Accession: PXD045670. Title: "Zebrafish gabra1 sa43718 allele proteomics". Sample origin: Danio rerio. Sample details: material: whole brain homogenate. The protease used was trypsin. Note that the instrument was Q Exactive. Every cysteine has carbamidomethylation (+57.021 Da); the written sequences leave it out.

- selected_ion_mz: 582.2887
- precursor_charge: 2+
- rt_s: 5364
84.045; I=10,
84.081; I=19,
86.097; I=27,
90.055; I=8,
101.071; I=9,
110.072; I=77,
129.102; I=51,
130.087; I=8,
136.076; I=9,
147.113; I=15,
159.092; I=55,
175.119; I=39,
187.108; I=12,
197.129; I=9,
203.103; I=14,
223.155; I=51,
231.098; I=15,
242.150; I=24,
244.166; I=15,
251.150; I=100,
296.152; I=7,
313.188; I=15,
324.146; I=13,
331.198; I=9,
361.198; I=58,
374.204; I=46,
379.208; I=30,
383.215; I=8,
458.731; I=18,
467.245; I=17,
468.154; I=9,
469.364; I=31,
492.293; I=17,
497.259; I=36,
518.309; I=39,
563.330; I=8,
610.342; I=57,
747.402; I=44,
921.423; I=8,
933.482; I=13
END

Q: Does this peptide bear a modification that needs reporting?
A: No.

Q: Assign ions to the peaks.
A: imm. E-H2O 84.045, imm. L/I 86.097, imm. H 110.072, imm. W 159.092, y1 175.119, a2 203.103, internal-HL-CO 223.155, b2 231.098, internal-HL 251.150, internal-WH-CO 296.152, internal-WH 324.146, y6²⁺ 374.204, y3 383.215, y7-NH3²⁺ 458.731, y7²⁺ 467.245, y4 497.259, y5 610.342, y6 747.402, y7 933.482

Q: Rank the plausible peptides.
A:
- TEWHLNAHR | 0.99

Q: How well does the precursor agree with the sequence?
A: The error is -0.3 ppm, given a calculated m/z of 582.2889.

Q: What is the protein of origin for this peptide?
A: Collagen alpha-1(XII) chain (col12a1a, A0AB32TBL0), residues 1246 to 1254.

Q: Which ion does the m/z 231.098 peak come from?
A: The m/z 231.098 peak is b2, meaning the first 2 residues (TE), charge 1+.

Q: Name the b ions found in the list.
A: b2.